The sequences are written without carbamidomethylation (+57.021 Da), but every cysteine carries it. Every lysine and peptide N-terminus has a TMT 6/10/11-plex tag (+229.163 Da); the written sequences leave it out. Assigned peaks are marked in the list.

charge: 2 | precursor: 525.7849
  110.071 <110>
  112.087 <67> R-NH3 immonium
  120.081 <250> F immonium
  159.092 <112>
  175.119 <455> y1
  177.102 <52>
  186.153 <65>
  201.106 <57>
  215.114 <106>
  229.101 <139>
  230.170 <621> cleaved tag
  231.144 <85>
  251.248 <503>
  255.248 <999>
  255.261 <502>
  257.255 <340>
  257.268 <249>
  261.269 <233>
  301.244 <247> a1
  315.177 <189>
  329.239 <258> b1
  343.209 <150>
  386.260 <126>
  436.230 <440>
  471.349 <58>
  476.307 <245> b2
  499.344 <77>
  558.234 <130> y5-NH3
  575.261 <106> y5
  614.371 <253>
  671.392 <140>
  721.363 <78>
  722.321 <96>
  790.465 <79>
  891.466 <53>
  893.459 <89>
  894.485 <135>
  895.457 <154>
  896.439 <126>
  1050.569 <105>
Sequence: VFPMGDR
Assignment confidence: high
Other candidates: none close
Mods: only the fixed ones | Elemental formula: C44[13C]4H76N11[15N]O12S | Error: +2.1 ppm | Share of listed intensity explained: 29% | Bonds covered: 3 of 6 | Protein match: Proteasome subunit beta (A0A3Q2DVX0) | Position in protein: 42-48 | Order not fixed by the main ion series: P3-D6

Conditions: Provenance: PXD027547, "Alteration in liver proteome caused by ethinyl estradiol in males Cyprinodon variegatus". Taxonomy: Cyprinodon variegatus. The protease used was trypsin. Instrument used: LTQ Orbitrap Elite.